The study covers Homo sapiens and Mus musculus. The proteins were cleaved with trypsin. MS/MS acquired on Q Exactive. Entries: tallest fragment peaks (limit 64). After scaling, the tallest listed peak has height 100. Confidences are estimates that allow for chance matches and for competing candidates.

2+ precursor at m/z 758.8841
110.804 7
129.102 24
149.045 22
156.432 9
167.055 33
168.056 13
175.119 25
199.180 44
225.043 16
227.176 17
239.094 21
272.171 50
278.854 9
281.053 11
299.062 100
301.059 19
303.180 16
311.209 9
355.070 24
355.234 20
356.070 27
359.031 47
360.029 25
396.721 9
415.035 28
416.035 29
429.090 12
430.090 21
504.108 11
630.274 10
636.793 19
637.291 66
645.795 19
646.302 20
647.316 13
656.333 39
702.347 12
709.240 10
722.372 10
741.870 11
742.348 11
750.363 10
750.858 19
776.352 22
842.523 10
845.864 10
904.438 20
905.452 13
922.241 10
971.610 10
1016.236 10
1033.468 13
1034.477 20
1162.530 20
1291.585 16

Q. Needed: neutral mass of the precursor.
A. A neutral mass of 1515.754 Da follows from (m/z − 1.00728) × 2.

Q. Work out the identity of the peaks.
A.
* 175.119 = y1
* 199.180 = a2
* 227.176 = b2
* 303.180 = y2
* 355.234 = b3
* 630.274 = y5-NH3
* 636.793 = y10-H2O++
* 637.291 = y10-NH3++
* 645.795 = y10++
* 646.302 = y10++ isotope
* 647.316 = y5
* 702.347 = y11++
* 750.363 = p-NH3++
* 776.352 = y6
* 904.438 = y7
* 1162.530 = y9

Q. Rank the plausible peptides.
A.
1) LIQEEKENTEQR - very high, 99%

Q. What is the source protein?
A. Liprin-alpha-1 (PPFIA1, Q13136, Homo sapiens), residues 645 to 656; the same sequence is also encoded elsewhere (other genes: 1).

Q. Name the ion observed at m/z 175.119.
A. The ion y1 accounts for m/z 175.119: the last residue (R), charge 1+.

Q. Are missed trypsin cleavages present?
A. After K6; 1 in total.